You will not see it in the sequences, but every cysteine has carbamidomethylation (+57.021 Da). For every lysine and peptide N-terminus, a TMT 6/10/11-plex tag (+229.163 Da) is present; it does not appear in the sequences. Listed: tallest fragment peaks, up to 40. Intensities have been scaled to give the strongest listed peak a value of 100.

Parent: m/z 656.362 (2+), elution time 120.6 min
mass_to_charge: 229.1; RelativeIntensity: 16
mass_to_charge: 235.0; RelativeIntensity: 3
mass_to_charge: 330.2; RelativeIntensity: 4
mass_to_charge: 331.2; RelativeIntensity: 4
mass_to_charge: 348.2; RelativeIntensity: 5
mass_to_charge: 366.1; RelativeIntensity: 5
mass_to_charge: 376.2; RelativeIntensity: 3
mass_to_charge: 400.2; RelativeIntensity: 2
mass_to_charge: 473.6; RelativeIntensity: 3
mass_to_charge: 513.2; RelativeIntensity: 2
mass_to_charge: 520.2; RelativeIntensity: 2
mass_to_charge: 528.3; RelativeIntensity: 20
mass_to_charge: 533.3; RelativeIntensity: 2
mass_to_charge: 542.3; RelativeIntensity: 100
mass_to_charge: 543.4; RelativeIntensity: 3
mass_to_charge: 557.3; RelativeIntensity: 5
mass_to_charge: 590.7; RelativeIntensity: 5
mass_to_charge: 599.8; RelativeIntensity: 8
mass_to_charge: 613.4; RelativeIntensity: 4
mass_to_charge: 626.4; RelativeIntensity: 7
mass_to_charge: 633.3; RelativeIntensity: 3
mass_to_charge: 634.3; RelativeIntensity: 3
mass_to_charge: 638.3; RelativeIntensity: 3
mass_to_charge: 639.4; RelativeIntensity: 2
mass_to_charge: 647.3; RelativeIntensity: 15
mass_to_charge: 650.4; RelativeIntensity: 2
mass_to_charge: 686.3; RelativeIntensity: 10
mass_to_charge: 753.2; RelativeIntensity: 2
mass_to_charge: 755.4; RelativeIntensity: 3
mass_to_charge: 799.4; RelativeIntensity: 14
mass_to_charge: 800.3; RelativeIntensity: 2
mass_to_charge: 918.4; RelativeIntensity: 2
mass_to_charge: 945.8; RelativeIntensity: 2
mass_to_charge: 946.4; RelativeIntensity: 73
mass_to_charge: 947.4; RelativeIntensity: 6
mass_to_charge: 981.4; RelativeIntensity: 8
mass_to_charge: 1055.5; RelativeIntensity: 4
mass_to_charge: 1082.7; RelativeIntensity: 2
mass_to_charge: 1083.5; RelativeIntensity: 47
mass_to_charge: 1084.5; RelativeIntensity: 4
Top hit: TPEELFHPL (99%)
Formula: C59[13C]4H95N12[15N]O17 | Intensity explained: 82% | Backbone bonds with an ion: 6 of 8 | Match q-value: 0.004 | Protein: Solute carrier family 2, facilitated glucose transporter member 1 (SLC2A1, P11166) | Residues: 478-486 | Neutral mass: 1310.709 Da | Termini: one end was not made by the enzyme
Interpreted peaks:
y2 +PL: 229.1
y3 +H: 366.1
y4 +F: 513.2
y5 +L: 626.4
y6 +E: 755.4
y8 +PE: 981.4
b1 +T: 331.2
b3 +PE: 557.3
b4 +E: 686.3
b5 +L: 799.4
b6 +F: 946.4
b7 +H: 1083.5
b7^2+: 542.3
y3-H2O: 348.2
a2: 400.2
a6: 918.4
a7: 1055.5
parent-H2O^2+: 647.3
b5 iso1: 800.3
b6 iso1: 947.4
b7 iso1: 1084.5

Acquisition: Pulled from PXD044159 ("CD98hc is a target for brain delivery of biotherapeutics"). Sample: Homo sapiens. Cleavage enzyme: trypsin. MS2 spectra: CID, acquired on Orbitrap Fusion. Fragment m/z values are accurate only to about 0.5.